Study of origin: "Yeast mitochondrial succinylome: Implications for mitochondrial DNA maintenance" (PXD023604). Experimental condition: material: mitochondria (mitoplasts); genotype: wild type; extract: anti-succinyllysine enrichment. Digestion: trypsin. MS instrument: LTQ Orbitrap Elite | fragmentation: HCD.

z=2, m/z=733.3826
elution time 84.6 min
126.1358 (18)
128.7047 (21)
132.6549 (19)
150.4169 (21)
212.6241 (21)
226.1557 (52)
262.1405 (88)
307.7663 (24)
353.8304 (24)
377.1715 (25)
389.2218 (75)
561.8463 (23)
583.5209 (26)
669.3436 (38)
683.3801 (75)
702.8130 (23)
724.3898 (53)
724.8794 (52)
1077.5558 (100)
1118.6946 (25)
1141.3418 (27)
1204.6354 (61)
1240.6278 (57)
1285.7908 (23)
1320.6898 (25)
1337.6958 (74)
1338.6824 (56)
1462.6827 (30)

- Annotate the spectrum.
  226.1557 b2, 262.1405 y2, 377.1715 y3, 389.2218 b3, 669.3436 y10++, 724.3898 precursor-H2O++, 724.8794 precursor-NH3++, 1077.5558 y8, 1204.6354 b9, 1240.6278 y9, 1337.6958 y10

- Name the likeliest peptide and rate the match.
  KPYPYLK(succ)VDDK
Confidence in the match: almost certain, 99%
Alternative assignments: none

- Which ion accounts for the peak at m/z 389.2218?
  Assignment for m/z 389.2218: b3, i.e. the first 3 residues (KPY), charge 1+.

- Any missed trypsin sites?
  None.

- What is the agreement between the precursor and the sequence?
  Compared with the calculated m/z (733.3823), the error amounts to +0.4 ppm.

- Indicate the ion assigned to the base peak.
  The ion observed at m/z 1077.5558 is y8. It represents the last 8 residues (PYLKVDDK), charge 1+.